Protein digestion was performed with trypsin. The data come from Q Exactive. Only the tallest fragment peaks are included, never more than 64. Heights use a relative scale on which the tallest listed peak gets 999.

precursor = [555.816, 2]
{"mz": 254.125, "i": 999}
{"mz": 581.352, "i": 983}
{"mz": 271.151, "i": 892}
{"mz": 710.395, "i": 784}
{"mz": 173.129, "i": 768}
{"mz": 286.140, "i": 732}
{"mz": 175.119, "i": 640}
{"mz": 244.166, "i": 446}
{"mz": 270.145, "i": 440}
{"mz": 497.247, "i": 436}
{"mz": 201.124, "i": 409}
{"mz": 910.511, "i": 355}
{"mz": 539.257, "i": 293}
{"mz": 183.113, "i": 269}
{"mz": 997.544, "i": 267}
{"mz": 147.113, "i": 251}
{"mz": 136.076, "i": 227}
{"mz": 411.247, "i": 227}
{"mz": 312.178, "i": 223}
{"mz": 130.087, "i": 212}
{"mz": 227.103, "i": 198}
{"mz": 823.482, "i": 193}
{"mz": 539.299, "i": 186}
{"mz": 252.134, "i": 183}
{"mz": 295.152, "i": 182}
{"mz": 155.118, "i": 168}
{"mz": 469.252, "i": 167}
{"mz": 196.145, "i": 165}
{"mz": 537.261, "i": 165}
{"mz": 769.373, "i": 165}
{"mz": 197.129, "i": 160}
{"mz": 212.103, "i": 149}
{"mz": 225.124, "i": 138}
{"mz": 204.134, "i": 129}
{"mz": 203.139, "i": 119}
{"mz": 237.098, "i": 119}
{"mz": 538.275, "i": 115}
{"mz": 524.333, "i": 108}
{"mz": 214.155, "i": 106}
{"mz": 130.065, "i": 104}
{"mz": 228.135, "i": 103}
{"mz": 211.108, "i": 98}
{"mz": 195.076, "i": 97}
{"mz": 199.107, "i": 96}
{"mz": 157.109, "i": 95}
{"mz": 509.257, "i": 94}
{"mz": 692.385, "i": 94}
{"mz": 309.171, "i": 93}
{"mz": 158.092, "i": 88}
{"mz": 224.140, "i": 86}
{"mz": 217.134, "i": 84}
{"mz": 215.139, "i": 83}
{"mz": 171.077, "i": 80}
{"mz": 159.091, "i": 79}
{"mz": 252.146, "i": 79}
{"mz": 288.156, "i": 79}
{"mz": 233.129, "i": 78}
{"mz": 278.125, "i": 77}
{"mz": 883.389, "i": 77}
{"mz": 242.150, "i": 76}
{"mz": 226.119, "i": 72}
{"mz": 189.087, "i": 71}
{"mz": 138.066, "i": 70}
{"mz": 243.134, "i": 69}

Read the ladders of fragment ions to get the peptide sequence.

From precursor m/z 555.816 and charge 2+, the neutral mass comes to 1109.617 Da.

y ions, from the C-terminus, starting at water plus a proton (19.018):
y1 175.119: +156.101 = R
y2 312.178: +137.059 = H
y3 411.247: +99.069 = V
y4 524.333: +113.086 = L/I
y5 581.352: +57.019 = G
y6 710.395: +129.043 = E
y7 823.482: +113.087 = L/I
y8 910.511: +87.029 = S
y9 997.544: +87.033 = S
Difference between MH+ and the last y ion: 113.08 = L/I

b fragments, read from the N-terminus, starting with one proton (1.007):
b2 201.124: +200.117 = a mass that would fit L/I + S, or T + V
b3 288.156: +87.032 = S

It matches LSSLEGLVHR, which is 1109.619 Da by calculation. Telling L from I takes more than these masses.

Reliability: confident
Ion assignments: y1 (175.12), y2 (312.18), y3 (411.25), y4 (524.33), y5 (581.35), y6 (710.40), y7 (823.48), y8 (910.51), y9 (997.54), b2 (201.12), b3 (288.16), y1-18 (157.11), y1-17 (158.09), y2-17 (295.15), y6-18 (692.39), b2-18 (183.11), b3-18 (270.15), a2 (173.13), LE-28 internal (215.14), LE-18 internal (225.12), LE internal (243.13)